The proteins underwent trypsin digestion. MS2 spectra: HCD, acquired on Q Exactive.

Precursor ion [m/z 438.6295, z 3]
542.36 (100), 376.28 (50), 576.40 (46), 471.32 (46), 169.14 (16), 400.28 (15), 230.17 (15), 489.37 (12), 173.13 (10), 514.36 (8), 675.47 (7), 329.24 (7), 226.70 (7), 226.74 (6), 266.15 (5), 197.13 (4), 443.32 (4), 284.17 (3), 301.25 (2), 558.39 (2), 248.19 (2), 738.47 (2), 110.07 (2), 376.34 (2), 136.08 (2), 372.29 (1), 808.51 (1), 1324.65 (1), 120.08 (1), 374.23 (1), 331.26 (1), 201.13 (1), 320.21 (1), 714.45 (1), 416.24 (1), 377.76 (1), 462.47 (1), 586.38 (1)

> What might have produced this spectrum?
(+229.16)-VAAAPVSIK(+229.16) 99%

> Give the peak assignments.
[(169.14, "internal-PV-CO"), (173.13, "internal-SI-CO"), (197.13, "internal-PV"), (201.13, "internal-SI"), (230.17, "tag ion"), (266.15, "internal-PVS-H2O"), (284.17, "internal-PVS"), (301.25, "a(1)"), (329.24, "b(1)"), (372.29, "a(2)"), (376.28, "y(1)"), (377.76, "y(5)-H2O²⁺"), (400.28, "b(2)"), (443.32, "a(3)"), (471.32, "b(3)"), (489.37, "y(2)"), (514.36, "a(4)"), (542.36, "b(4)"), (558.39, "y(3)-H2O"), (576.40, "y(3)"), (675.47, "y(4)"), (738.47, "b(6)")]

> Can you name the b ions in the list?
b1, b2, b3, b4 and b6.

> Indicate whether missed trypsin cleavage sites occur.
No.